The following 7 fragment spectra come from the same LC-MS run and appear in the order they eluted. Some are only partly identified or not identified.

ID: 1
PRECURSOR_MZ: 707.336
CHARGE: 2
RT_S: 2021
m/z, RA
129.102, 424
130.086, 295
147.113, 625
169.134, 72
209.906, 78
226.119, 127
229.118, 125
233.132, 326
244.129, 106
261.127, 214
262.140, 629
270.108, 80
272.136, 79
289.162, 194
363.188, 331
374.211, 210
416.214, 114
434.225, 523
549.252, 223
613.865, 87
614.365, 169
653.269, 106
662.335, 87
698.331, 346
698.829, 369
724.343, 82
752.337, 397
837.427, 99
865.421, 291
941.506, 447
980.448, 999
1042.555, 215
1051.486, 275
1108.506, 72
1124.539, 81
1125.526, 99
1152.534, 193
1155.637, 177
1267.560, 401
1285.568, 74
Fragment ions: 147.113 is y1 | 262.140 is y2 | 363.188 is y3 | 434.225 is y4 | 549.252 is y5 | 662.335 is y6 | 272.136 is b2 | 653.269 is b4 | 752.337 is b5 | 865.421 is b6 | 980.448 is b7 | 1051.486 is b8 | 1152.534 is b9 | 1267.560 is b10 | 129.102 is y1-H2O | 130.086 is y1-NH3 | 244.129 is y2-H2O | 416.214 is y4-H2O | 724.343 is a5 | 837.427 is a6 | 1124.539 is a9 | 698.331 is p-H2O++ | 698.829 is p-NH3++ | 229.118 is int ID
Candidate: RDW(+31.99)YVIDATDK - 85%
Protein's organism: Cupriavidus necator
Order not fixed by the main ion series: R1-D2, W3-Y4

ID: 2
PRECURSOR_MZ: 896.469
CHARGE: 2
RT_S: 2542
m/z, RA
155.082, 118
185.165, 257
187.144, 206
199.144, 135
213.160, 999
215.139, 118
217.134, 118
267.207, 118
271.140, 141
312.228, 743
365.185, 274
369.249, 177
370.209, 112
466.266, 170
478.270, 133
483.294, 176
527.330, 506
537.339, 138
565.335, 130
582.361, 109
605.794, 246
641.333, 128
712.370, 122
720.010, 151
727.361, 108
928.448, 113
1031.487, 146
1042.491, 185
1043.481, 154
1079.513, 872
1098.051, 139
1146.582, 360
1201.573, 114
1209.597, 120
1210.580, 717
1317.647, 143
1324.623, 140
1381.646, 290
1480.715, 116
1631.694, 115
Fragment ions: 365.185 is y3 | 478.270 is y4 | 641.333 is y5 | 712.370 is y6 | 928.448 is y8 | 1042.491 is y9 | 1210.580 is y11 | 605.794 is y11++ | 1324.623 is y12 | 1381.646 is y13 | 1480.715 is y14 | 213.160 is b2 | 312.228 is b3 | 582.361 is b6 | 1146.582 is y11-CH4SO | 1317.647 is y13-CH4SO | 565.335 is b6-NH3 | 185.165 is a2 | 199.144 is int VV | 271.140 is int VGN | 369.249 is int LVVG | 370.209 is int VVGN
Candidate: VLVVGNPANTN(+0.98)AYIAM(+15.99)K - 95%
Protein's organism: Cupriavidus necator
Order not fixed by the main ion series: V1-L2, P7-A8, T10-N11, A15-K17

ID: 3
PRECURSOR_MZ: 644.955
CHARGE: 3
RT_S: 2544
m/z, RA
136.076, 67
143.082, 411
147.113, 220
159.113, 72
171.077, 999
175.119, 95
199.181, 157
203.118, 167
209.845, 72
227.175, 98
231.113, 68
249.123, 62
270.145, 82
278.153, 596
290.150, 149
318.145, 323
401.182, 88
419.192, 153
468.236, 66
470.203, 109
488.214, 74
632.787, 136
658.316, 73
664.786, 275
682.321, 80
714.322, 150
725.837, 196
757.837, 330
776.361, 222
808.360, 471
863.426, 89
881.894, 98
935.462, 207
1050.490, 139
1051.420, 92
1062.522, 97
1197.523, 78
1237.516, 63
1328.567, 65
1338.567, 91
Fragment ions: 147.113 is y1 | 278.153 is y2 | 935.462 is y8 | 468.236 is y8++ | 1050.490 is y9 | 1197.523 is y10 | 1328.567 is y11 | 664.786 is y11++ | 714.322 is y12++ | 757.837 is y13++ | 808.360 is y14++ | 881.894 is y15++ | 171.077 is b2 | 318.145 is b3 | 419.192 is b4 | 632.787 is y11-CH4SO++ | 682.321 is y12-CH4SO++ | 725.837 is y13-CH4SO++ | 776.361 is y14-CH4SO++ | 401.182 is b4-H2O | 488.214 is b5-H2O | 1237.516 is b12-H2O | 143.082 is a2 | 290.150 is a3 | 231.113 is int FT-H2O | 249.123 is int FT
Candidate: (+26.02)-SGFTSVMM(+15.99)DGSLREDMK - 80%

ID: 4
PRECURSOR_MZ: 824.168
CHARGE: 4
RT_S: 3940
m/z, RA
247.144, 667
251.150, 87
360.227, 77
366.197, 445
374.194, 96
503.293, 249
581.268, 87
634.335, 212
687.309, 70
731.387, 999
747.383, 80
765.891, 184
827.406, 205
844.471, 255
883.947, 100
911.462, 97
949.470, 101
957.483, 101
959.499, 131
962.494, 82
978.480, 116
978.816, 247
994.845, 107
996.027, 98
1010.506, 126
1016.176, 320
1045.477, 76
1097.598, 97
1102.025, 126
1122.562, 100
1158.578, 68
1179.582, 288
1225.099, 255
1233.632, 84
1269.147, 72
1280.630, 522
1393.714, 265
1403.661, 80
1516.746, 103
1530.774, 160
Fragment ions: 503.293 is y4 | 634.335 is y5 | 731.387 is y6 | 366.197 is y6++ | 844.471 is y7 | 959.499 is y8 | 1122.562 is y9 | 1179.582 is y10 | 1280.630 is y11 | 1393.714 is y12 | 1530.774 is y13 | 765.891 is y13++ | 996.027 is y17++ | 1233.632 is y21++ | 1269.147 is y22++ | 949.470 is y25+++ | 978.480 is y26+++ | 1016.176 is y27+++ | 247.144 is b2 | 360.227 is b3 | 827.406 is b8 | 1225.099 is b22++ | 1158.578 is b21-H2O++ | 251.150 is int LH | 978.816 is y26+++ M+1
Candidate: FVLSN(+0.98)GHASM(+15.99)LQYALLHLTGYDLPMSQLR selected as M+1 - 90%
Order not fixed by the main ion series: F1-V2, N5-H7, S9-Q12, Y13-L16, S26-R29

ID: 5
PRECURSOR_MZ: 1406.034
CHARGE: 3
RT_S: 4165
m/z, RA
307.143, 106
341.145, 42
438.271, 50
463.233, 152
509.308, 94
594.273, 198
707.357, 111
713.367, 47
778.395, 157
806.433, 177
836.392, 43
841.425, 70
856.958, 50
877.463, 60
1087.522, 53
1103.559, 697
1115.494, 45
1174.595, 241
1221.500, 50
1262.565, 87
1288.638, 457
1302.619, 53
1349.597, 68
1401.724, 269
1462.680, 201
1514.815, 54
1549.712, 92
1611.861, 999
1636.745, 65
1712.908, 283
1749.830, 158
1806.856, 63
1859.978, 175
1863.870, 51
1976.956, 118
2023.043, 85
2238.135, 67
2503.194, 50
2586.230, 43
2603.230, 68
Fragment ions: 307.143 is y2 | 463.233 is y4 | 594.273 is y5 | 707.357 is y6 | 778.395 is y7 | 877.463 is y8 | 1103.559 is y10 | 1174.595 is y11 | 1288.638 is y12 | 1401.724 is y13 | 1514.815 is y14 | 1611.861 is y15 | 806.433 is y15++ | 1712.908 is y16 | 856.958 is y16++ | 1859.978 is y17 | 2023.043 is y18 | 2238.135 is y21 | 713.367 is b6 | 841.425 is b7 | 1115.494 is b10 | 1262.565 is b11 | 1349.597 is b12 | 1462.680 is b13 | 1549.712 is b14 | 1636.745 is b15 | 1749.830 is b16 | 1806.856 is b17 | 1863.870 is b18 | 1976.956 is b19 | 2603.230 is b25 | 1087.522 is b22-H2O++ | 341.145 is int PDQ | 438.271 is int PIIN | 509.308 is int PIINA
Candidate: LKPDQMQGGC(+57.02)FSISSLGGLGGTYFTPIINAPEVAIMGVC(+57.02)K selected as M+2 - 70%; alternatively LKPDQMQGGC(+57.02)FSISSLGGIGGTYFTPIINAPEVAIMGVC(+57.02)K selected as M+2 - 30%
I/L variants: identical fragment masses.

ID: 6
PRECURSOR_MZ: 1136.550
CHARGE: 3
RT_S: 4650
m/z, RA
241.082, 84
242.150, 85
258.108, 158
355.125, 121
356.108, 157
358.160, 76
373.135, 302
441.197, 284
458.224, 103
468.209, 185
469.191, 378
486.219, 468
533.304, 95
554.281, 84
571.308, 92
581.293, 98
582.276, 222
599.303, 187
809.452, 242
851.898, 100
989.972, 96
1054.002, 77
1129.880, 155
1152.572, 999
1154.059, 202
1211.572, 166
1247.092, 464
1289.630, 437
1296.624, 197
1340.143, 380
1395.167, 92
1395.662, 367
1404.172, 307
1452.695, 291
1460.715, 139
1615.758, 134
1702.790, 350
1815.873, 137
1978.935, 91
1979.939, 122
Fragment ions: 533.304 is y5 | 809.452 is y7 | 1152.572 is y10 | 1289.630 is y11 | 1452.695 is y12 | 1615.758 is y13 | 1702.790 is y14 | 851.898 is y14++ | 1815.873 is y15 | 1978.935 is y16 | 989.972 is y16++ | 1054.002 is y17++ | 1154.059 is y19++ | 1211.572 is y20++ | 1247.092 is y21++ | 1296.624 is y22++ | 1340.143 is y23++ | 1404.172 is y24++ | 1460.715 is y25++ | 258.108 is b2 | 373.135 is b3 | 486.219 is b4 | 599.303 is b5 | 1395.167 is y24-H2O++ | 1395.662 is y24-NH3++ | 241.082 is b2-NH3 | 355.125 is b3-H2O | 356.108 is b3-NH3 | 468.209 is b4-H2O | 469.191 is b4-NH3 | 581.293 is b5-H2O | 582.276 is b5-NH3 | 458.224 is a4 | 571.308 is a5 | 1129.880 is p-H2O+++ | 242.150 is int IQ | 358.160 is int EDL | 1979.939 is y16 M+1
Candidate: QEDLIQSVADSLQYISYYHPMDYITSLGR selected as M+2 - 99%
Protein's organism: Cupriavidus necator
Order not fixed by the main ion series: Q1-E2, S11-L12, P20-D22, Y23-I24, T25-R29

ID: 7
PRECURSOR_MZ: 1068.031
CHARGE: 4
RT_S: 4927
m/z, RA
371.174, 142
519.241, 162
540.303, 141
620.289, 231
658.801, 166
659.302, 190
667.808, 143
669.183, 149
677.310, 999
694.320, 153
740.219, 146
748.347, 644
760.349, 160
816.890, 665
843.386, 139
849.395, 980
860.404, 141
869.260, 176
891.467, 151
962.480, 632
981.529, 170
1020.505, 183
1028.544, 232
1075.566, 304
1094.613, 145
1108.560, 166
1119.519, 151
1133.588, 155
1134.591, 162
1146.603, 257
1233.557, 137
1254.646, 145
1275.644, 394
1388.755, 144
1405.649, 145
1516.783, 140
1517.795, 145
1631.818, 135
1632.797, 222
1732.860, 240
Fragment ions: 519.241 is y4 | 620.289 is y5 | 677.310 is y6 | 748.347 is y7 | 849.395 is y8 | 962.480 is y9 | 1075.566 is y10 | 1146.603 is y11 | 1275.644 is y12 | 1516.783 is y15 | 1631.818 is y16 | 1732.860 is y17 | 1028.544 is y20++ | 1108.560 is y21++ | 1119.519 is b10 | 1233.557 is b11 | 1405.649 is b13 | 659.302 is y6-H2O | 371.174 is int LC(+57.02)P | 540.303 is int PLLTD | 1517.795 is y15 M+1
Candidate: LVATAC(+57.02)NEM(+15.99)LNTANLSFALC(+57.02)PLLTDGAIEALLTAGTDEQK selected as M+3 - 90%
Protein's organism: Cupriavidus necator
Order not fixed by the main ion series: L1-L10, T12-A13, N14-L19, P21-L23, G26-I28, D37-K40

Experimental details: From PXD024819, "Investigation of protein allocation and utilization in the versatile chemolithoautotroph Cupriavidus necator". Derived from Cupriavidus necator H16. Sample conditions: strain: H16 (DSM 428); genome: GCA_000009285.2; material: whole cells; setting: chemostat steady state; medium: minimal medium, ammonium limitation (fructose carbon source); dilution rate: 0.25 per hour. enzyme=trypsin. Acquired on Q Exactive HF with HCD.